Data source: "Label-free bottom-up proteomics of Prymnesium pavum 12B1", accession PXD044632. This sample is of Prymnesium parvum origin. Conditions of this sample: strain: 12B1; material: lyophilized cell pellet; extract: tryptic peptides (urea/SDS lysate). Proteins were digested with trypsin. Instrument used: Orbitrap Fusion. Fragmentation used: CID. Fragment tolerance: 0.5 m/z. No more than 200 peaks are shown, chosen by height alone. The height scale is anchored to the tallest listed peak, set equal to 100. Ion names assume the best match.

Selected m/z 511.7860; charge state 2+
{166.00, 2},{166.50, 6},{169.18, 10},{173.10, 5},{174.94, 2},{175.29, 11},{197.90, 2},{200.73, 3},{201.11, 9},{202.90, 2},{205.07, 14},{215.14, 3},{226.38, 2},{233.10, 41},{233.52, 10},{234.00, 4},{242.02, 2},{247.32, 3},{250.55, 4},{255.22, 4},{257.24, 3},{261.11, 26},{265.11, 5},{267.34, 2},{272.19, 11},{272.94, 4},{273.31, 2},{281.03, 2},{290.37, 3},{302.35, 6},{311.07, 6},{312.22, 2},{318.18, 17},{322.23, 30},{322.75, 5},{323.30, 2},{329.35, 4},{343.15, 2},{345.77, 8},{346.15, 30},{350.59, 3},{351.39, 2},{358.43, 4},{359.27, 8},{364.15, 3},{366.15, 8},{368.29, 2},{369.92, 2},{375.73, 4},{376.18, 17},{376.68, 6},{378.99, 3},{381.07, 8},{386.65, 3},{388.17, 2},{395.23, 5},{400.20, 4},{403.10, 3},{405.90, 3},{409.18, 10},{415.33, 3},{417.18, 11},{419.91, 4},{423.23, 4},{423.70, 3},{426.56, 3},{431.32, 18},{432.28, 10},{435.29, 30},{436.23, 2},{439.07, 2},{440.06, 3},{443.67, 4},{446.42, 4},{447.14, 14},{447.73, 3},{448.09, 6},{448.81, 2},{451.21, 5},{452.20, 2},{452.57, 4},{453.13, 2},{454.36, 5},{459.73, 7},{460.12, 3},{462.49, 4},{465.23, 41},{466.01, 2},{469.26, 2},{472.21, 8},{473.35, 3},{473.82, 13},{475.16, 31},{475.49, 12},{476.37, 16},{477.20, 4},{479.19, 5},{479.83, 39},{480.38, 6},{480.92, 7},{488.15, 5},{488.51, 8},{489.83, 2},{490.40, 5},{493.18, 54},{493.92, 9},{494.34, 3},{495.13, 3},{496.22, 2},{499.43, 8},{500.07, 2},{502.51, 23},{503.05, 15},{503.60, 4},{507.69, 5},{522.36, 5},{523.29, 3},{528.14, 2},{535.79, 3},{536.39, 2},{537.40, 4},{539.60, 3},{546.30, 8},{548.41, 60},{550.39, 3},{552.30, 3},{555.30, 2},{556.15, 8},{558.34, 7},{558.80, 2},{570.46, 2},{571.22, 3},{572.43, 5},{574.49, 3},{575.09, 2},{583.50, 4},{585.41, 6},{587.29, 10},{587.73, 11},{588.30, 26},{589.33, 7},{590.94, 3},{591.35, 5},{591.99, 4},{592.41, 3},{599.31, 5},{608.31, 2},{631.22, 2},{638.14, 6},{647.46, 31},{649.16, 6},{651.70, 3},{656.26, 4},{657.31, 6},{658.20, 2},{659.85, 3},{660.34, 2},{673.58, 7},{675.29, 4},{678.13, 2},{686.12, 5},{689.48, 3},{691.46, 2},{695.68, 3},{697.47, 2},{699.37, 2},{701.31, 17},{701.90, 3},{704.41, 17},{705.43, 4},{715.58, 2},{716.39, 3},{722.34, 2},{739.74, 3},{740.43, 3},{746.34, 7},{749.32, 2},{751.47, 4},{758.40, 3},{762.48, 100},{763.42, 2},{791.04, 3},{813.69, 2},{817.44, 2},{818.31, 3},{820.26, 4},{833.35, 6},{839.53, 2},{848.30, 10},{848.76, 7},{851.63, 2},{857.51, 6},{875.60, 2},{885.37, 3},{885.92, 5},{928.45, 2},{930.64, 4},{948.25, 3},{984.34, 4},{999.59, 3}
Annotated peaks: 175.29 -> y1 | 233.10 -> a2 | 261.11 -> b2 | 322.23 -> y2 | 376.18 -> b3 | 435.29 -> y3 | 436.23 -> y3 13C | 475.16 -> b4 | 503.05 -> prec-H2O++ | 548.41 -> y4 | 588.30 -> b5 | 589.33 -> b5 13C | 647.46 -> y5 | 701.31 -> b6 | 762.48 -> y6 | 763.42 -> y6 13C | 875.60 -> y7
Sequences that fit:
  M[Oxidation]LDVLLFR: very strong
Mods: oxidation on M1
Calculated monoisotopic mass: 1021.5630 Da
Cleavages seen: 7 of 7
Source protein: serine--tRNA ligase (AB1Y20_003717, A0AB34J7L4)
Position in protein: 1-8
Precursor neutral mass: 1021.557 Da
Order taken from the database: none